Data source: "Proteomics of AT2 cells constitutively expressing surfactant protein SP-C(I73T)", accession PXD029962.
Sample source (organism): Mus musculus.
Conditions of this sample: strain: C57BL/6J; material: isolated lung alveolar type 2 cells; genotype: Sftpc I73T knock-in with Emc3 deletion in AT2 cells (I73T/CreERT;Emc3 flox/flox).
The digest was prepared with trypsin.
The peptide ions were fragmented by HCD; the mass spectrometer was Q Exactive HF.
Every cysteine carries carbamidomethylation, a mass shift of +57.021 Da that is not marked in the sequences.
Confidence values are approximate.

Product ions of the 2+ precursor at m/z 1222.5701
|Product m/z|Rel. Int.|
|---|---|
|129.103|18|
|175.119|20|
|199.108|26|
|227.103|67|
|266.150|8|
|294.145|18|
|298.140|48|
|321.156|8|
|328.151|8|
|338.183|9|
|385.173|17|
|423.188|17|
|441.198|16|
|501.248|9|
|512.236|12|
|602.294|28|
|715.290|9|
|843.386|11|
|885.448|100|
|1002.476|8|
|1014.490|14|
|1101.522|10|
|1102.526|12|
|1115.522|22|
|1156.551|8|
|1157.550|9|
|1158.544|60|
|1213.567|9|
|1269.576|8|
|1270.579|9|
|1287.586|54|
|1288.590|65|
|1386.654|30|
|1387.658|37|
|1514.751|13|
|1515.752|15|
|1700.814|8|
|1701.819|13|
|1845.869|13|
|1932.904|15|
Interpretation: none found
Measured neutral mass: 2443.126 Da